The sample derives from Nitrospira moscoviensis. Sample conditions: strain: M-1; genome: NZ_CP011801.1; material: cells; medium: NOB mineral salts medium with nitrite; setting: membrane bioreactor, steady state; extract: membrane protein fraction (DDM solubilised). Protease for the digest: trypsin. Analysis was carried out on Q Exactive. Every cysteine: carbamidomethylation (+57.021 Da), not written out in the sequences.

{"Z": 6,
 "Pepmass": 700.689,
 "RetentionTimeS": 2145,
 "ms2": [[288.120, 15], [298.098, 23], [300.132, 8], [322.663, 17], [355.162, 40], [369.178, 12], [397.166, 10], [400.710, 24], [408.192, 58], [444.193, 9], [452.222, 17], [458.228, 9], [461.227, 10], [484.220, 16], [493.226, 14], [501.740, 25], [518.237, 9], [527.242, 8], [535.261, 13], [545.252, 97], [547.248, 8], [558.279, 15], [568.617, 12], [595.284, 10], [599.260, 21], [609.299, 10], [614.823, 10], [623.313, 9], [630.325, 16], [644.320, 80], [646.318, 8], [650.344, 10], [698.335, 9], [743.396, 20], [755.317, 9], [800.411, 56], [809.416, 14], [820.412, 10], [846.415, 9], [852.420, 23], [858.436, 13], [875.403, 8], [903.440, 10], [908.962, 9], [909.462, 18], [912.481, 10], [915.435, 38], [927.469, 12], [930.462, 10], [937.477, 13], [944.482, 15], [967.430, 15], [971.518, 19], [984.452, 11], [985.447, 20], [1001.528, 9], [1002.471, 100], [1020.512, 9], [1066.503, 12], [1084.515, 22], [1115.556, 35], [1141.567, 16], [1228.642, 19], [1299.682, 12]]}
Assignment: M[Oxidation]NTVHVGETVPEQFKLDLKAEQEM[Oxidation]LALLSDGVVHCTK
Confidence: highly likely, 90%
Mods: oxidation on M1 and oxidation on M24
Formula: C181H296N48O60S3
Share of listed intensity explained: 77%
Bonds covered: 15 of 36
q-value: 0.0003
Precursor neutral mass: 4198.090 Da
Peak annotations:
  1002.471 y9
  545.252 y4
  644.320 y5
  408.192 y3
  800.411 y7
  355.162 internal-PEQ
  915.435 y8
  1115.556 y10
  501.740 y9(2+)
  400.710 y7(2+)
  298.098 internal-HC
  1084.515 b10
  599.260 b5
  743.396 y6
  985.447 b9
  1228.642 y11
  909.462 y16(2+) 13C
  322.663 y5(2+)
  630.325 internal-PEQFK
  484.220 b9-H2O(2+)
  967.430 b9-H2O
  558.279 y10(2+)
  288.120 internal-GET
  493.226 b9(2+)
  535.261 b5-CH4SO
  1066.503 b10-H2O
  369.178 b7-H2O(2+)
  1299.682 y12
  984.452 y9-H2O
  614.823 y11(2+)
  650.344 y12(2+)
  397.166 internal-VHC
  458.228 y8(2+)
  1020.512 b10-CH4SO
  908.962 y16(2+)
  698.335 b6
  444.193 b4-H2O
  300.132 b5(2+)
  527.242 y4-H2O